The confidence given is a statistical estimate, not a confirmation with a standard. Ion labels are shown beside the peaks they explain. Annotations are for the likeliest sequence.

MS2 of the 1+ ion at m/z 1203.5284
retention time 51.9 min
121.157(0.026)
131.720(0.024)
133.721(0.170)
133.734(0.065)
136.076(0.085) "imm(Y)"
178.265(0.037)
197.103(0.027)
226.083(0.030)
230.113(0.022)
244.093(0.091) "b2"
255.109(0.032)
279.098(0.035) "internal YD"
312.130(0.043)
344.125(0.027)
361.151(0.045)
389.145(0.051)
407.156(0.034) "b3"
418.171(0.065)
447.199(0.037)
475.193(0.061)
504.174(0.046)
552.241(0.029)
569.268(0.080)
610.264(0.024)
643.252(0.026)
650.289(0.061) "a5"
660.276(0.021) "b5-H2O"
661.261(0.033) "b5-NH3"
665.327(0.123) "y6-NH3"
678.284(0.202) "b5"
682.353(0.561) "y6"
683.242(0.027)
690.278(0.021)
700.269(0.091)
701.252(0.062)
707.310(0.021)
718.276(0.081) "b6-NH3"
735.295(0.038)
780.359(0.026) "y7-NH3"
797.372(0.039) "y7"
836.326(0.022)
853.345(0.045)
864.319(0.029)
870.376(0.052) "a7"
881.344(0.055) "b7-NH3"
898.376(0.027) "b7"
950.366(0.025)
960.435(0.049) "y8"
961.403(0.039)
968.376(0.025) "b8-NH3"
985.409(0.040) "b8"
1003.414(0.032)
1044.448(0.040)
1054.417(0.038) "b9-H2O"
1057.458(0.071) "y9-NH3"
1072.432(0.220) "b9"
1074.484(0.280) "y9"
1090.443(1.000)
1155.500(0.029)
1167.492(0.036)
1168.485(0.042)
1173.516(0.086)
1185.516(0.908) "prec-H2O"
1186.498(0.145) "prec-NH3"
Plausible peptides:
1) ENYDRGYSSL (prob. 99%)
Chemical formula: C51H74N14O20; Calculated monoisotopic mass: 1202.5204 Da; Explained intensity: 55%; Protein match: Probable ATP-dependent RNA helicase DDX5 (DDX5, P17844); Stretches of unproven order: G6-Y7

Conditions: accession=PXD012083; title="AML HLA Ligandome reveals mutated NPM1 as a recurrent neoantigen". The origin of the sample is Homo sapiens. The sample: clinical group: acute myeloid leukemia; extract: HLA-bound peptides (immunoprecipitation). Peptides analyzed as is, no protease digest. Fragmentation was done with HCD.